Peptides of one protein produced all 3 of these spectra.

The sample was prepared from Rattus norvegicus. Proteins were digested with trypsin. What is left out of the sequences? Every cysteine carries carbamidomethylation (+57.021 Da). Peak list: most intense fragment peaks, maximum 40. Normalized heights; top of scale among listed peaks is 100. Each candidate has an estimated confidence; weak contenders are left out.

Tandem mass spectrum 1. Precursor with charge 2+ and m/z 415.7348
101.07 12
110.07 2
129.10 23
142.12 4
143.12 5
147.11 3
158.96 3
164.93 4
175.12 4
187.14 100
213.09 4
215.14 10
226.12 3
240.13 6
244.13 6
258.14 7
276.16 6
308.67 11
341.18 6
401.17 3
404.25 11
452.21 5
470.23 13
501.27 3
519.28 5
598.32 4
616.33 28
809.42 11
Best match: TLPDKEK, firm
Peak annotations:
  147.11 y1
  276.16 y2
  404.25 y3
  519.28 y4
  616.33 y5
  308.67 y5^2+
  215.14 b2
  129.10 y1-H2O
  258.14 y2-H2O
  501.27 y4-H2O
  598.32 y5-H2O
  187.14 a2
  213.09 int(PD)
  244.13 int(DK)
  341.18 int(PDK)
  470.23 int(PDKE)

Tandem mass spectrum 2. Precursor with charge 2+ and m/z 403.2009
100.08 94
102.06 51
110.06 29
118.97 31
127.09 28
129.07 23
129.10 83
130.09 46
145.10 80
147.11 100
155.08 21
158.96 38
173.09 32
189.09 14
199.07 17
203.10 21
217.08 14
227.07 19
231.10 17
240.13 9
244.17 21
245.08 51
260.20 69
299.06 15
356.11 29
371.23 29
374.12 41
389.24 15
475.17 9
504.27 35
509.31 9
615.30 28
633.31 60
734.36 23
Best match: ATEDQ[Deamidated]LK, firm
Peak annotations:
  147.11 y1
  260.20 y2
  389.24 y3
  504.27 y4
  633.31 y5
  734.36 y6
  173.09 b2
  129.10 y1-H2O
  130.09 y1-NH3
  371.23 y3-H2O
  615.30 y5-H2O
  155.08 b2-H2O
  145.10 a2
  203.10 int(TE-CO)
  217.08 int(ED-CO)
  227.07 int(ED-H2O)
  231.10 int(TE)
  245.08 int(ED)
  356.11 int(EDQ[Deamidated]-H2O)
  374.12 int(EDQ[Deamidated])
  475.17 int(TEDQ[Deamidated])
  102.06 Imm-E

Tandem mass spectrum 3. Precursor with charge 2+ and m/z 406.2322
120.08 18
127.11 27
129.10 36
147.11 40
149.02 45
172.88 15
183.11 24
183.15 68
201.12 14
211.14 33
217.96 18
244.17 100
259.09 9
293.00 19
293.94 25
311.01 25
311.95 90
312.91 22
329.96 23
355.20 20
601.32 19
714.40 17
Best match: PLVEEPK, good
Peak annotations:
  147.11 y1
  244.17 y2
  601.32 y5
  714.40 y6
  211.14 b2
  129.10 y1-H2O
  355.20 y3-H2O
  183.15 a2
  259.09 int(EE)

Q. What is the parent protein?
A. Albumin (Alb, P02770).

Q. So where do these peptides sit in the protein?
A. PLVEEPK (403-409), TLPDKEK (539-545), ATEDQLK (563-569).

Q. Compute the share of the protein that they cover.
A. 21 of the 608 residues, or 3%.